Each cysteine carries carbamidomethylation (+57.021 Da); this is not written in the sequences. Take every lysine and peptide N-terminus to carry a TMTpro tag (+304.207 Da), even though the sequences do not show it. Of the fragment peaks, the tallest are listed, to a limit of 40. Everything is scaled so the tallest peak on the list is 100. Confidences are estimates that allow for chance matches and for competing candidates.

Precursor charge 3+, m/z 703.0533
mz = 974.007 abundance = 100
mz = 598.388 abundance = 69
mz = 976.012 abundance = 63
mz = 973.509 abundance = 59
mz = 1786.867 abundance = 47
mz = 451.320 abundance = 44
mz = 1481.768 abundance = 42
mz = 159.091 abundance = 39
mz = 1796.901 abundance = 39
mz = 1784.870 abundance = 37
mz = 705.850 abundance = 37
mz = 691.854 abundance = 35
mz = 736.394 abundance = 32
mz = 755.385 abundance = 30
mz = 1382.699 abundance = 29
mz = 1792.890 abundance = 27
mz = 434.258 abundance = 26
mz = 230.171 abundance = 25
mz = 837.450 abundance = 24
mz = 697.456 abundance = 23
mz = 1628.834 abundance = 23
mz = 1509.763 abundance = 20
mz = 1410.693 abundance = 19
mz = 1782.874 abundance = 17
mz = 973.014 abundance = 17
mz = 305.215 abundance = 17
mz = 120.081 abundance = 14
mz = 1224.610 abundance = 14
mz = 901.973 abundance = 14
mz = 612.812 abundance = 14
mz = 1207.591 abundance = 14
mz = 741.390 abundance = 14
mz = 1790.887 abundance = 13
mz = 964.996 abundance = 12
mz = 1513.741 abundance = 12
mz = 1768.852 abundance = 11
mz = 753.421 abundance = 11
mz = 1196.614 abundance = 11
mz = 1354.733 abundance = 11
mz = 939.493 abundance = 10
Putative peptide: EYRPETGSWVFK
Conf.: 0.99
Mods: only the fixed ones
Elemental formula: C86[13C]14H149N19[15N]4O26
Monoisotopic mass: 2106.1395 Da
Precursor error: -0.7 ppm
Bond coverage: 6 of 11
Protein match: Nuclear pore complex protein Nup98-Nup96 (NUP98, P52948)
Protein positions: 865-876
Organism: Homo sapiens
Order not fixed by the main ion series: Y2-R3, P4-S8
Fragment ions:
598.388	y_2
451.320	y_1
1481.768	a_10
159.091	imm W
705.850	b_9^2
736.394	b_3-NH3
755.385	b_10^2
1382.699	a_9
434.258	b_1
837.450	y_11^2
697.456	y_3
1509.763	b_10
1410.693	b_9
305.215	intact tag
120.081	imm F
1224.610	b_8
612.812	b_8^2
1207.591	b_8-NH3
753.421	b_3
1196.614	a_8
1354.733	y_9

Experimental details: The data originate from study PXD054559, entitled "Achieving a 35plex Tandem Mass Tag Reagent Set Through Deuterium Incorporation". Taxonomy: Homo sapiens. Conditions of this sample: material: cells. Protease for the digest: trypsin. The peptide ions were fragmented by HCD.